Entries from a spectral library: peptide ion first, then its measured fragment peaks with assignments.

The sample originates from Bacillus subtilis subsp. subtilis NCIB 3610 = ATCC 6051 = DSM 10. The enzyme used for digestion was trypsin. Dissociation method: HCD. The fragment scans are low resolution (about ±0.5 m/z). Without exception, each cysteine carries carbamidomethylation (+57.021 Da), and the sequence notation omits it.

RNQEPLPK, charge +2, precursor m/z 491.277
201.04	10	?
222.76	7	?
226.18	17	y2-H2O
227.10	5	?
234.11	4	?
244.18	100	y2
245.19	10	?
257.18	4	?
258.14	10	?
264.78	8	?
275.25	8	?
302.18	5	?
313.35	7	?
345.22	6	?
399.29	4	b3
416.07	7	?
449.10	6	?
450.21	7	?
454.28	11	y4
473.14	11	?
474.24	5	?
482.16	7	?
482.89	11	?
500.30	7	a4
528.12	35	b4
529.19	8	b4 M+1
580.15	9	?
581.17	13	?
582.11	4	?
625.23	6	b5
679.27	4	?
680.25	6	?
710.37	42	a6
711.37	9	y6
721.25	6	b6-NH3
738.29	85	b6
739.32	25	b6 M+1
781.24	16	?
782.30	5	?
853.30	4	?
Estimated confidence: firm

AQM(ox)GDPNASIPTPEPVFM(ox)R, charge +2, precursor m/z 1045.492
205.09	8	?
212.23	19	?
283.11	30	?
320.02	38	?
322.21	8	y2
347.14	13	b3
352.14	8	?
370.22	12	?
430.14	8	?
431.18	8	?
448.19	9	?
455.07	14	?
465.08	11	?
469.12	10	y3
483.14	7	?
484.25	12	?
519.05	26	b5
520.00	10	b5 M+1
601.20	21	?
602.22	17	?
665.21	23	y5
666.36	14	?
784.05	8	?
801.29	14	b8
827.39	15	?
828.43	12	?
871.22	8	b9-NH3
891.33	10	y7
892.28	13	?
984.29	17	b10-NH3
1025.37	60	?
1026.43	100	?
1027.73	17	?
1028.95	9	?
1047.77	7	?
1089.43	59	y9
1090.46	81	?
1091.57	18	?
1138.60	11	?
1139.75	8	?
Estimated confidence: firm

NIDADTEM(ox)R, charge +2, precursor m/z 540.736
200.37	58	?
201.19	16	?
211.14	7	b2-NH3
228.13	29	b2
229.02	10	?
256.19	6	?
258.16	9	?
309.07	6	?
322.18	8	y2
326.22	5	b3-NH3
343.19	10	b3
376.13	5	?
413.04	5	?
469.37	7	?
488.24	22	?
489.13	6	?
513.13	6	?
514.19	9	?
523.35	6	?
532.12	8	?
552.13	23	y4
603.17	11	?
667.13	14	y5
674.21	26	?
677.19	8	?
678.12	7	?
738.14	24	y6
739.22	10	y6 M+1
789.23	95	?
790.27	24	?
824.22	9	?
825.31	14	?
835.16	8	y7-H2O
837.27	5	?
853.25	100	y7
854.35	31	y7 M+1
912.36	10	?
938.56	5	?
976.34	20	?
977.35	8	?
Estimated confidence: firm

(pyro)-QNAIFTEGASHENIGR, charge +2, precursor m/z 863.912
226.12	14	b2
232.16	29	y2
249.12	15	?
258.16	9	?
269.12	22	a3
276.17	12	?
297.17	84	b3
342.22	26	?
345.23	11	y3
362.18	16	?
364.17	15	?
365.14	14	?
375.24	15	?
382.19	100	a4
383.05	12	?
410.12	85	b4
411.16	12	b4 M+1
459.21	34	y4
461.25	15	?
470.74	14	y9²⁺
475.16	12	?
489.18	15	?
522.27	16	?
535.37	12	y10²⁺
557.21	17	b5
585.80	23	y11²⁺
588.26	30	y5
637.22	11	?
650.45	11	y12-H2O²⁺
659.36	33	y12²⁺
725.44	33	y6
812.33	43	y7
883.38	17	y8
940.39	93	y9
941.50	24	y9 M+1
1051.43	9	y10-H2O
1069.47	54	y10
1070.56	16	y10 M+1
1170.54	83	y11
1171.59	33	y11 M+1
Estimated confidence: firm